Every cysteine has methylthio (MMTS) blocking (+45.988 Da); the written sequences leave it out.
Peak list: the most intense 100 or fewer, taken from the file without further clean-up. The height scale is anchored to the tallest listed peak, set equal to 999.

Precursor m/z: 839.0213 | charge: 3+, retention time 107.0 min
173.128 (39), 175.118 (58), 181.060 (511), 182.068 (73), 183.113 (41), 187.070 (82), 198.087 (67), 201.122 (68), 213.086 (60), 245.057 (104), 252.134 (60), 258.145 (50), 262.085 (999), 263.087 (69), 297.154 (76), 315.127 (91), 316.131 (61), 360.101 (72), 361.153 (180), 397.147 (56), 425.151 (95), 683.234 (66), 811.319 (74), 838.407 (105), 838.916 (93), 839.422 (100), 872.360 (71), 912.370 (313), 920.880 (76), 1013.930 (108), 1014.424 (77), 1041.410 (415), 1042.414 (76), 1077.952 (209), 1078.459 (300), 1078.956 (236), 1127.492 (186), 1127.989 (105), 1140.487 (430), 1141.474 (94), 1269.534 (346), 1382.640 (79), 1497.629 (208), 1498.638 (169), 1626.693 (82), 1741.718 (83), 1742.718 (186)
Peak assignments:
425.151,y3
683.234,y5
811.319,y6
912.370,y7
1041.410,y8
1140.487,y9
1269.534,y10
1382.640,y11
1497.629,y12
1626.693,y13
1741.718,y14
920.880,y15^2+
1013.930,y17^2+
1077.952,y19^2+
1127.492,y20^2+
262.085,b2
361.153,b3
258.145,y2-18
198.087,b2-64
245.057,b2-17
297.154,b3-64
872.360,b9-17
187.070,internal-GE
315.127,internal-GAGE
360.101,internal-DED
263.087,b2 13C
1014.424,y17^2+ 13C
1042.414,y8 13C
1078.459,y19^2+ 13C
1078.956,y19^2+ 13C2
1127.989,y20^2+ 13C
1498.638,y12 13C
Possible sequences:
- NM(ox)VGAGEVDEDLEVETKEECEK [99%]
Theoretical neutral mass: 2514.0448 Da; Precursor mass error: -1.1 ppm; Explained intensity: 78%; Order taken from the database: N1-M2, G4-A5, G6-E7, C20-K22

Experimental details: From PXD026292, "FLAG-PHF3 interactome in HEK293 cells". The sample material stems from Homo sapiens. The study identifies PHF3 as a reader of the phosphorylated RNA polymerase II C-terminal domain and a regulator of transcription and mRNA stability. This dataset maps the PHF3 interactome: FLAG-tagged PHF3 was transiently expressed in HEK293T cells and immunoprecipitated with anti-FLAG beads, with empty-vector immunoprecipitations as controls, across several independent experiments. Conditions of this sample: strain: HEK293T; material: cells (anti-FLAG immunoprecipitate); time: 48 h after transfection; extract: glycine eluate, trypsin digest. Protein digestion was performed with trypsin. Instrument = Q Exactive; fragmentation = HCD.